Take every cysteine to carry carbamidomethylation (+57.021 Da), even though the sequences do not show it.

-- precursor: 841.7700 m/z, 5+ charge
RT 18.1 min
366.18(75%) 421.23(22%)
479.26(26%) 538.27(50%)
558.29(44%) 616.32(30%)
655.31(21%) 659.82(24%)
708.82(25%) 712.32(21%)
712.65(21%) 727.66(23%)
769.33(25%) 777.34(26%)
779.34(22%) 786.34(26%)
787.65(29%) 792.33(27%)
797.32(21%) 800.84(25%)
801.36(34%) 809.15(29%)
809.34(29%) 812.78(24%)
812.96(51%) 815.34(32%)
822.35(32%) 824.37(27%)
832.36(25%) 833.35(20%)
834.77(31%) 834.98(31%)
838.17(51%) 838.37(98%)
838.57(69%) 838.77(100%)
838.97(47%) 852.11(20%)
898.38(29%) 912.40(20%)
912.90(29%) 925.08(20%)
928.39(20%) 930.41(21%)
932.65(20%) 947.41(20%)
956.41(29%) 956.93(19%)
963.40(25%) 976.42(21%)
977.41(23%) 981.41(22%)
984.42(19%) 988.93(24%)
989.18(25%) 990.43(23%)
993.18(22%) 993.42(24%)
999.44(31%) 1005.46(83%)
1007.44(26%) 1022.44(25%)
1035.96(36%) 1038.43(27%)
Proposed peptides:
1) VHELHHHDHHHHHGEGHHSSSSSEDKDHHKDHHHK (confidence 90%)
Formula: C175H242N70O55
Mass error: -3.7 ppm
Observed mass: 4203.814 Da
Order not fixed by the main ion series: V1-E3, H6-D8, H12-H17, S21-D25, K26-D27, H28-D31, H33-K35
Fragment annotation: 421.23 [y3] | 558.29 [y4] | 538.27 [y8++] | 659.82 [y10++] | 912.40 [y15++] | 999.44 [y17++] | 712.32 [y18+++] | 930.41 [y24+++] | 366.18 [b3] | 479.26 [b4] | 616.32 [b5] | 1005.46 [b8] | 708.82 [b11++] | 1035.96 [b17++] | 655.31 [y5-H2O] | 947.41 [y16-NH3++] | 990.43 [y17-H2O++] | 838.17 [prec-H2O^5] | 838.37 [prec-NH3^5] | 838.57 [prec-NH3^5 M+1] | 838.77 [prec-NH3^5 M+2] | 838.97 [prec-NH3^5 M+3] | 912.90 [y15++ M+1]

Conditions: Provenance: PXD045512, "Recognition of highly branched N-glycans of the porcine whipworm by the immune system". organism=Trichuris suis. Enzymatic digestion was performed using trypsin. The instrument was Q Exactive.